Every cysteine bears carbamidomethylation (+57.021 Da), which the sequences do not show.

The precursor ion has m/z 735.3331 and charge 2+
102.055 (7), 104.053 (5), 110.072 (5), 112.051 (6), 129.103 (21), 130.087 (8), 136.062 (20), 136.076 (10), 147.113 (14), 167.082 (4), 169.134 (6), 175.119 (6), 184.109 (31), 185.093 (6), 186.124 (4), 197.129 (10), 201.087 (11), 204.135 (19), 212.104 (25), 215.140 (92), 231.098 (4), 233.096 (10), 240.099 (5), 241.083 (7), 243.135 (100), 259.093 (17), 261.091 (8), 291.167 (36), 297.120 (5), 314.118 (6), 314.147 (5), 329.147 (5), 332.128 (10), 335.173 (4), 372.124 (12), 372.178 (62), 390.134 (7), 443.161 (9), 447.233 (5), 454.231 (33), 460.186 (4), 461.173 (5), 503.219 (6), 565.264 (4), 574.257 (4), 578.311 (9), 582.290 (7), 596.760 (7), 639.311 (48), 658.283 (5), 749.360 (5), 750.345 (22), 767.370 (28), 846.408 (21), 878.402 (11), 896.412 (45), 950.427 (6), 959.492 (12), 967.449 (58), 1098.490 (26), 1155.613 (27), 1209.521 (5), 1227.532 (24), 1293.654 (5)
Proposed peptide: LEEMAEQGQYSGK
Probability correct: 99%
PTMs: none
Calculated mass: 1468.6504 Da
Precursor mass error: +0.8 ppm
Backbone bonds with an ion: 11 of 12
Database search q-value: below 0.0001
Order taken from the database: L1-E2
Annotation:
* 102.055 = immonium E
* 104.053 = immonium M
* 129.103 = y(1)-H2O
* 130.087 = y(1)-NH3
* 136.076 = immonium Y
* 147.113 = y(1)
* 186.124 = y(2)-H2O
* 201.087 = int. AE
* 204.135 = y(2)
* 215.140 = a(2)
* 231.098 = int. EE-CO
* 233.096 = int. EM-CO
* 241.083 = int. EE-H2O
* 243.135 = b(2)
* 259.093 = int. EE
* 261.091 = int. EM
* 291.167 = y(3)
* 314.118 = int. EMA-H2O
* 314.147 = int. QGQ
* 329.147 = int. AEQ
* 332.128 = int. EMA
* 372.124 = int. EEM-H2O
* 372.178 = b(3)
* 390.134 = int. EEM
* 454.231 = y(4)
* 460.186 = int. MAEQ
* 461.173 = int. EEMA
* 503.219 = b(4)
* 565.264 = y(5)-NH3
* 574.257 = b(5)
* 582.290 = y(5)
* 639.311 = y(6)
* 749.360 = y(7)-H2O
* 750.345 = y(7)-NH3
* 767.370 = y(7)
* 878.402 = y(8)-H2O
* 896.412 = y(8)
* 950.427 = y(9)-NH3
* 967.449 = y(9)
* 1098.490 = y(10)
* 1209.521 = y(11)-H2O
* 1227.532 = y(11)

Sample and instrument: Sample conditions: organism: mouse cecal microbiota; treatment: 100% U-13C glucose labelling; medium: deoxygenated M9 medium with 0.3 g/L sodium thioglycolate; setting: anaerobic incubation. Peptides were produced with trypsin as the protease. MS2 spectra: HCD, acquired on Orbitrap Fusion Lumos.